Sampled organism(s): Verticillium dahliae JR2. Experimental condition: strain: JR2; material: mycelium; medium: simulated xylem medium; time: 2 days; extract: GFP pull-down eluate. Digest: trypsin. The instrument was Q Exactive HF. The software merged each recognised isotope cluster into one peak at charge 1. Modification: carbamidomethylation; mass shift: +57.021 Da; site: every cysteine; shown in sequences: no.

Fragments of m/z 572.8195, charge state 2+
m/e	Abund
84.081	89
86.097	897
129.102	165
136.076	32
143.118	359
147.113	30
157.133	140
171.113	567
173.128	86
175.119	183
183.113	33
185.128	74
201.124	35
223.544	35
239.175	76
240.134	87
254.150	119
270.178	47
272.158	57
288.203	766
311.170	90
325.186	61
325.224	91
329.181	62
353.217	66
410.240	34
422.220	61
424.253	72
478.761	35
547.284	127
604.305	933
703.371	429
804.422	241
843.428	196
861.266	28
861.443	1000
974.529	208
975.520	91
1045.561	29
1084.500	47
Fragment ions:
175.119: y1 +R
288.203: y2 +L
547.284: y5 +GSD
604.305: y6 +G
703.371: y7 +V
804.422: y8 +T
861.443: y9 +G
974.529: y10 +I
1045.561: y11 +A
171.113: b2 +VA
843.428: y9-H2O
422.220: y9-H2O 2+
478.761: y10-H2O 2+
424.253: b5-H2O
143.118: a2
157.133: internal AI-CO
173.128: internal TV-CO
183.113: internal TV-H2O
185.128: internal AI
201.124: internal TV
254.150: internal IGT-H2O
272.158: internal IGT
86.097: immonium L/I
ID: VAIGTVGGSDLR [99%]
Mods: none; Chemical formula: C48H85N15O17; Theoretical neutral mass: 1143.6248 Da; Precursor error: -0.3 ppm; Backbone bonds with an ion: 9 of 11; Observed mass: 1143.624 Da; Residues whose order the peaks leave open: G8-D10